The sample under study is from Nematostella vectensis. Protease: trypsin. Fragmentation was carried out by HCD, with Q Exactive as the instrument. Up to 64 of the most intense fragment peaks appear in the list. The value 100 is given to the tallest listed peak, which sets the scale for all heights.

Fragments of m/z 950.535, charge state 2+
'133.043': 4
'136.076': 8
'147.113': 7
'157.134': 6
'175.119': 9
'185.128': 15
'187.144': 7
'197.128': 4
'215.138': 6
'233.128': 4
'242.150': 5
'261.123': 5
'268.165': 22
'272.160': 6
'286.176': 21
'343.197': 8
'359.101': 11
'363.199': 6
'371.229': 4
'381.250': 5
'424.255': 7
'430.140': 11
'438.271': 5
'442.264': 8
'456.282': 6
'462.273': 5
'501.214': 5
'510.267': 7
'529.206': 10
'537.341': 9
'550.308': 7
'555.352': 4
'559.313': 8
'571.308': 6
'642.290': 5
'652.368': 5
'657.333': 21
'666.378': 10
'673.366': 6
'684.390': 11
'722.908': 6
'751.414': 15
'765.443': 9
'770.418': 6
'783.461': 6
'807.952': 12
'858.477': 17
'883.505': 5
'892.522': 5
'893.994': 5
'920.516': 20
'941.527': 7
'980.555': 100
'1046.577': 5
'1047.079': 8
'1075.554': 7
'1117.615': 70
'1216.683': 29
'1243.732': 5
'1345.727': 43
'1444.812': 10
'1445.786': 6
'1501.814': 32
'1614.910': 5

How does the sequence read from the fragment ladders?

Precursor record: m/z 950.535 | charge 2+ | neutral mass 1899.055 Da.

y series from the C-terminal end, starting value H2O + H+ (19.018):
y1 175.119: +156.101 = R
y3 363.199: +188.080 = possibly G + M, or S + T
y4 510.267: +147.068 = F
y5 657.333: +147.066 = F
y6 770.418: +113.085 = L/I
y7 883.505: +113.087 = L/I
y8 980.555: +97.050 = P
y9 1117.615: +137.060 = H
y10 1216.683: +99.068 = V
y11 1345.727: +129.044 = E
y(n) 1501.814: +156.087 = possibly R, or G + V
y(n) 1614.910: +113.096 = L/I
What remains between the final y ion and the whole peptide (MH+)? 285.15 = possibly E + R, or V + W

The b series is read from the N-terminus and starts from a proton (1.007):
b2 185.128: +184.121 = possibly A + L/I
b3 286.176: +101.048 = T
b5 456.282: +170.106 = possibly A + V, or G + L/I
b6 555.352: +99.070 = V
b7 684.390: +129.038 = E
b8 783.461: +99.071 = V
b9 920.516: +137.055 = H
b(n) 1243.732: +323.216 = an unread stretch

Joining the ladders at b 456.282 and y 1501.814: 57.03 = G

Sequence with mass gaps: [184.121]TLGVEVHPLLFF[188.080]R. Read L as L or I.

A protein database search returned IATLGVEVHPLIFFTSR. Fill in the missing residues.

Gap 184.121 -> IA (184.121)
Gap 188.080 -> TS (188.080)
Whole peptide: calculated 1899.062 Da, measured 1899.055.

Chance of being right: 99%
What each peak is:
y(1)	175.119
y(3)	363.199
y(4)	510.267
y(5)	657.333
y(6)	770.418
y(7)	883.505
y(8)	980.555
y(9)	1117.615
y(9) 2+	559.313
y(10)	1216.683
y(11)	1345.727
y(11) 2+	673.366
y(12) 2+	722.908
y(13)	1501.814
y(13) 2+	751.414
y(14)	1614.910
y(14) 2+	807.952
y(15) 2+	858.477
y(16) 2+	893.994
b(2)	185.128
b(3)	286.176
b(5)	456.282
b(6)	555.352
b(7)	684.390
b(8)	783.461
b(9)	920.516
b(12)	1243.732
y(9)-H2O 2+	550.308
b(3)-H2O	268.165
b(4)-H2O	381.250
b(5)-H2O	438.271
b(6)-H2O	537.341
b(7)-H2O	666.378
b(8)-H2O	765.443
a(2)	157.134
a(9)	892.522
prec-H2O 2+	941.527
internal TL-CO	187.144
internal TL-H2O	197.128
internal TL	215.138
internal TLG	272.160
internal ATLG	343.197
internal TLGV	371.229